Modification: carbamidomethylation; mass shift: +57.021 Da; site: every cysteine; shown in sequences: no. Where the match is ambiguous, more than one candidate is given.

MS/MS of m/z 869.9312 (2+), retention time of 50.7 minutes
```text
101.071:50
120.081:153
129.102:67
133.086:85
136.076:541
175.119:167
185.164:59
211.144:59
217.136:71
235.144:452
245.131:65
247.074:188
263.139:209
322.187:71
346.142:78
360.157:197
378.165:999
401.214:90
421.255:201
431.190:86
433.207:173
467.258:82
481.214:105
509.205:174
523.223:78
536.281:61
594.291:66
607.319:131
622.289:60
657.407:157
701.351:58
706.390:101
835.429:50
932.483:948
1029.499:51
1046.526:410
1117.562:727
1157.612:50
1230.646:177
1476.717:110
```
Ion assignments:
  175.119 y1 +R
  322.187 y2 +F
  421.255 y3 +V
  536.281 y4 +D
  607.319 y5 +A
  706.390 y6 +V
  835.429 y7 +E
  932.483 y8 +P
  1046.526 y9 +N
  1117.562 y10 +A
  1230.646 y11 +I
  1476.717 y13 +DM
  263.139 b2 +YV
  378.165 b3 +D
  509.205 b4 +M
  622.289 b5 +I
  1029.499 y9-NH3
  245.131 b2-H2O
  360.157 b3-H2O
  235.144 a2
  481.214 a4
  594.291 a5
  247.074 DM internal
  346.142 VDM internal
  433.207 ADVF internal
  120.081 imm(F)
  136.076 imm(Y)
Proposed sequence: YVDMIANPEVADVFR (confidence 0.99)
PTMs: none | Theoretical neutral mass: 1737.8396 Da | Precursor mass error: +4.7 ppm | Matched intensity: 87% | Residues whose order the peaks leave open: Y1-V2

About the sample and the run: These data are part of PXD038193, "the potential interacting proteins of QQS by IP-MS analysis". The sample is from Arabidopsis thaliana. Recorded for this sample: material: anthers; time: flower stage 12-15; genotype: QQS overexpression (35S:QQS-Flag); extract: anti-FLAG immunoprecipitation. Enzyme: trypsin. Spectra from LTQ, fragmentation method HCD.